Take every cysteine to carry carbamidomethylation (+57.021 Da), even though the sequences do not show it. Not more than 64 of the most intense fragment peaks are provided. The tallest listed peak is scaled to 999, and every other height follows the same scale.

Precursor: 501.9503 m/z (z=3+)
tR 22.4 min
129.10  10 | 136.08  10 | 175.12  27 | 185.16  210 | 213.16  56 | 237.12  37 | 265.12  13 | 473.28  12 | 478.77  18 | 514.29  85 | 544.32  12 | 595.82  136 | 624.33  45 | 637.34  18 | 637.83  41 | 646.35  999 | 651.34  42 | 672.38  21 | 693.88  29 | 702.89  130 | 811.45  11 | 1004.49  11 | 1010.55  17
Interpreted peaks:
y1: 175.12
y4: 473.28
y5: 544.32
y6: 672.38
y8^2+: 478.77
y9^2+: 514.29
y10^2+: 595.82
y11^2+: 646.35
y12^2+: 702.89
b2: 213.16
y7-17: 811.45
y9-17: 1010.55
y11-18^2+: 637.34
y11-17^2+: 637.83
y12-18^2+: 693.88
a2: 185.16
internal TY-28: 237.12
internal TY: 265.12
immonium Y: 136.08
Leading candidate: VITYAQRQAANIR
Match confidence: near certain, 99%
Modified residues: none
Chemical formula: C65H110N22O19
Intensity explained: 95%
Bonds covered: 9 of 12
Order not shown by the fragments: Q6-R7, A10-I12

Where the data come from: Conditions of this sample: run type: standard. Fragmentation: HCD. Origin: chemical peptide synthesis.